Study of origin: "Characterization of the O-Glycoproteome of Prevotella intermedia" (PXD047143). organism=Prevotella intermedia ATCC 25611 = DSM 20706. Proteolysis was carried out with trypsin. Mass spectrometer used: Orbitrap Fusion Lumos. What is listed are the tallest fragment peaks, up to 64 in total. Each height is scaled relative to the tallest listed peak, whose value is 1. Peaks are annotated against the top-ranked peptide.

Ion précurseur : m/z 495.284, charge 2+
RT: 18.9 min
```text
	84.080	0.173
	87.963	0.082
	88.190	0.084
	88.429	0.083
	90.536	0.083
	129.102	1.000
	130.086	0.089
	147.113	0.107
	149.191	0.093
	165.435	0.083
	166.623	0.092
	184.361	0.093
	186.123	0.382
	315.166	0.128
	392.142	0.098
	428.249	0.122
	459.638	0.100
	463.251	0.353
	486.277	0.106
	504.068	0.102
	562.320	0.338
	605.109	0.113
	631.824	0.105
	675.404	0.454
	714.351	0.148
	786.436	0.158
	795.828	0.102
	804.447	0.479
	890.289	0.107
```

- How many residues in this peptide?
  A total of 10 residues.

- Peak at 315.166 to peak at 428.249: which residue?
  Observed difference: 113.083. Matching residue: leucine or isoleucine (L/I). Residue mass: 113.084.

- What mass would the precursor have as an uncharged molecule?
  In daltons, 988.553, from (m/z − 1.00728) × 2.

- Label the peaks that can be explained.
  y1 +K = 147.113, y5 = 463.251, y6 +V = 562.320, y7 +L = 675.404, y8 +E = 804.447, b2 +GK = 186.123, b3 +E = 315.166, b4 +L = 428.249, b8 = 786.436, y1-H2O = 129.102, y1-NH3 = 130.086, precursor-H2O++ = 486.277, K-NH3 immonium = 84.080

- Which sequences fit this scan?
  GKELVGTTGK 99%

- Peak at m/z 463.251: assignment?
  m/z 463.251 represents y5, namely the last 5 residues (GTTGK), charge 1+.

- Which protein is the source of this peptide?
  Adenylosuccinate synthetase (purA, A0A2G8ICI1), residues 125 to 134.

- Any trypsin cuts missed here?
  1 altogether: after K2.